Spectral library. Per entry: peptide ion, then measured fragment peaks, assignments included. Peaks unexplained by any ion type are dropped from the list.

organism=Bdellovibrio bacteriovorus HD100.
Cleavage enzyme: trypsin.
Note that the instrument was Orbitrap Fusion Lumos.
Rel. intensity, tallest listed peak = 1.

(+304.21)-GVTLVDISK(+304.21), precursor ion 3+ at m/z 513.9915
peak(201.123, 0.139) internal VT
peak(213.159, 0.014) internal LV
peak(215.102, 0.052) internal VD
peak(215.139, 0.011) internal TL
peak(229.118, 0.010) internal DI
peak(305.214, 0.046) whole tag
peak(316.150, 0.019) internal DIS
peak(328.186, 0.038) internal LVD
peak(362.235, 0.071) b1
peak(429.232, 0.013) internal TLVD
peak(433.309, 0.036) a2
peak(451.319, 0.385) y1
peak(461.304, 0.228) b2
peak(520.339, 0.025) y2-H2O
peak(534.356, 0.031) a3
peak(538.351, 1.000) y2
peak(544.341, 0.331) b3-H2O
peak(562.351, 0.674) b3
peak(647.440, 0.087) a4
peak(651.435, 0.130) y3
peak(657.425, 0.101) b4-H2O
peak(675.435, 0.676) b4
peak(748.452, 0.012) y4-H2O
peak(766.461, 0.223) y4
peak(774.503, 0.092) b5
peak(865.537, 0.016) y5
peak(889.529, 0.493) b6
Est. probability: 99%